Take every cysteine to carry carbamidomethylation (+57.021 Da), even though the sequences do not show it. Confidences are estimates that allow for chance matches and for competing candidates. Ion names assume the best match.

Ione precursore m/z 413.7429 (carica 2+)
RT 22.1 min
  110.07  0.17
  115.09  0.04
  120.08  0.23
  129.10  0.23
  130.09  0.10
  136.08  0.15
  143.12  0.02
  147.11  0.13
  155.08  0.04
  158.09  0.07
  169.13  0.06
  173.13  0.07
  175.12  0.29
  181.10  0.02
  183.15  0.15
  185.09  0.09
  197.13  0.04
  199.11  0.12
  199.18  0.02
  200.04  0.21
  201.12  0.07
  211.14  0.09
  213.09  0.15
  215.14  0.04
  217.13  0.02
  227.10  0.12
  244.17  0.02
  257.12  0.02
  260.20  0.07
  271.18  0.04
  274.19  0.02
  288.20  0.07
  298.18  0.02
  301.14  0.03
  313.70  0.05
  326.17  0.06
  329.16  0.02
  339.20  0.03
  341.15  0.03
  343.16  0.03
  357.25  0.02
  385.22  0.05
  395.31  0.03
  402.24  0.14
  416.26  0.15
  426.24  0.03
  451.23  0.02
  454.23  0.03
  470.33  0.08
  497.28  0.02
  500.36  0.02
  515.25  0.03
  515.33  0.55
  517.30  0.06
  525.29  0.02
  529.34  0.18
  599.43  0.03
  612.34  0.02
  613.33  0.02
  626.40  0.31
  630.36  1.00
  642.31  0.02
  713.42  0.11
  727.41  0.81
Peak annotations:
ion	m/z
y1 +R	175.12
y2 +L	288.20
y3 +N	402.24
y4 +I	515.33
y5 +D	630.36
y6 +P	727.41
b2 +VP	197.13
y1-NH3	158.09
y2-NH3	271.18
y3-NH3	385.22
y5-H2O	612.34
y5-NH3	613.33
a2	169.13
int PD-CO	185.09
int PD	213.09
int PDI	326.17
int DIN	343.16
Candidates, best first:
1) VPDINLR | 0.99
Calculated monoisotopic mass: 825.4709 Da; Bonds covered: 6 of 6; Source protein: Beta-galactosidase (LOC725756, A0A7M7FYN8); Location: 143-149; Protein's organism: Apis mellifera; Order not shown by the fragments: none

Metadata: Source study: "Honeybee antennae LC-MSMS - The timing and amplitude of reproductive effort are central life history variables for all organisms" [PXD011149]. Taxonomy: Apis mellifera. The study asks why honey bees selected for royal jelly production raise far more queens, focusing on sensory differences in nurse bees. Antennal proteomes of nurse bees from unselected Italian bees and royal jelly bees (3 colonies each) were compared by label-free quantification. Digest: trypsin. Instrument for these spectra: Q Exactive.